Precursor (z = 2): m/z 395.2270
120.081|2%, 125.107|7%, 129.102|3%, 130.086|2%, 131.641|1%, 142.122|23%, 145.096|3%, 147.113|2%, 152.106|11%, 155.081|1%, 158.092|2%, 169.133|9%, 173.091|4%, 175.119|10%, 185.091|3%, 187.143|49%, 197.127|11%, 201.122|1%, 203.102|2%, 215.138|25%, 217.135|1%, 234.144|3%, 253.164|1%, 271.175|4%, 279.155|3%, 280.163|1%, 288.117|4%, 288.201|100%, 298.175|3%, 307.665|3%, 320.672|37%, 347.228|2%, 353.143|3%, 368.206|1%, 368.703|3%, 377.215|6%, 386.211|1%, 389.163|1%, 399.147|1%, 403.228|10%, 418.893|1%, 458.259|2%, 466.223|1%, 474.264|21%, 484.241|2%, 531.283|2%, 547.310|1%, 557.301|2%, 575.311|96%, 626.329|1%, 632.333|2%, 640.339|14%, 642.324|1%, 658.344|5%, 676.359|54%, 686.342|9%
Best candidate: LTTADIR
Probability: 0.70
Lower-ranked matches: LTTADLR - 0.30
Interpreted peaks (top candidate): internal-TA-CO at 145.10, internal-TA-H2O at 155.08, y1-NH3 at 158.09, internal-TA at 173.09, y1 at 175.12, internal-TT-H2O at 185.09, a2 at 187.14, b2-H2O at 197.13, internal-TT at 203.10, b2 at 215.14, y2-NH3 at 271.18, y5-H2O++ at 279.16, internal-TAD at 288.12, y2 at 288.20, b3-H2O at 298.18, internal-TTAD at 389.16, y3 at 403.23, y4 at 474.26, b5-H2O at 484.24, y5-H2O at 557.30, y5 at 575.31, y6-H2O at 658.34, y6 at 676.36

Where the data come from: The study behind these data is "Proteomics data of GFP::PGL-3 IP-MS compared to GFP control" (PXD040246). Source species: Caenorhabditis elegans. Recorded for this sample: material: embryos; treatment: heat stress (26 °C); extract: GFP-Trap immunoprecipitation. Enzymatic digestion was performed using trypsin. Note that the data were acquired on Orbitrap Exploris 480 with HCD fragmentation.